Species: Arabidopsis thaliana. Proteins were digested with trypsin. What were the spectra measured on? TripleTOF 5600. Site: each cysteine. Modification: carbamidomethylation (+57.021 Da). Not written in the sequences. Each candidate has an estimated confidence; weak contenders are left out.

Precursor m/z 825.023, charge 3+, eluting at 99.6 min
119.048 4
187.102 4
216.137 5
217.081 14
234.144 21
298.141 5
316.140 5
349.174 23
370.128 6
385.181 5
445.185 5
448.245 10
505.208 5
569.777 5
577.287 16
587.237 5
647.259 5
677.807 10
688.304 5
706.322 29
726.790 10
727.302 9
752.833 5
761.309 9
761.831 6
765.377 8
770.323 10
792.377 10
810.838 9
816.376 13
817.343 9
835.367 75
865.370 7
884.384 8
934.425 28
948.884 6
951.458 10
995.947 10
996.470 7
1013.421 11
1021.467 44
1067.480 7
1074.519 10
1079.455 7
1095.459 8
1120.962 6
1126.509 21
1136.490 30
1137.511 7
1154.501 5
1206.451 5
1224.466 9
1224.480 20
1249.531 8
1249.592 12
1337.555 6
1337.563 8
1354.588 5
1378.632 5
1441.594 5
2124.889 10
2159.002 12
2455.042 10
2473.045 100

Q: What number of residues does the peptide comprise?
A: Peptide length = 21 residues.

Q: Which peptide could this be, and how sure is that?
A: SEVS[Phospho]PERETELDSVEEEVDSK
Chance of being right: 0.98

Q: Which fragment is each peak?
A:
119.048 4 ?
187.102 4 ?
216.137 5 y2-H2O
217.081 14 b2
234.144 21 y2
298.141 5 b3-H2O
316.140 5 ?
349.174 23 y3
370.128 6 ?
385.181 5 ?
445.185 5 ?
448.245 10 y4
505.208 5 ?
569.777 5 ?
577.287 16 y5
587.237 5 ?
647.259 5 ?
677.807 10 b12-H3PO4²⁺
688.304 5 y6-H2O
706.322 29 y6
726.790 10 b12²⁺
727.302 9 ?
752.833 5 ?
761.309 9 b13-H2O²⁺
761.831 6 ?
765.377 8 ?
770.323 10 b13²⁺
792.377 10 precursor-H3PO4³⁺
810.838 9 b14-H2O²⁺
816.376 13 ?
817.343 9 y7-H2O
835.367 75 y7
865.370 7 ?
884.384 8 b15²⁺
934.425 28 y8
948.884 6 b16²⁺
951.458 10 ?
995.947 10 y17²⁺
996.470 7 ?
1013.421 11 b17²⁺
1021.467 44 y9
1067.480 7 ?
1074.519 10 ?
1079.455 7 y18²⁺
1095.459 8 ?
1120.962 6 ?
1126.509 21 b10-H3PO4
1136.490 30 y10
1137.511 7 ?
1154.501 5 ?
1206.451 5 b10-H2O
1224.466 9 ?
1224.480 20 b10
1249.531 8 ?
1249.592 12 y11
1337.555 6 ?
1337.563 8 b11
1354.588 5 b12-H3PO4
1378.632 5 y12
1441.594 5 ?
2124.889 10 b18
2159.002 12 y19-H3PO4
2455.042 10 ?
2473.045 100 precursor

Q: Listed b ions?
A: b2, b10, b11, b12, b13, b15, b16, b17 and b18.

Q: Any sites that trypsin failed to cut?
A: Yes, 1: after R7.

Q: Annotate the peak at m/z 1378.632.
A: The m/z 1378.632 peak is y12, meaning the last 12 residues (ELDSVEEEVDSK), charge 1+.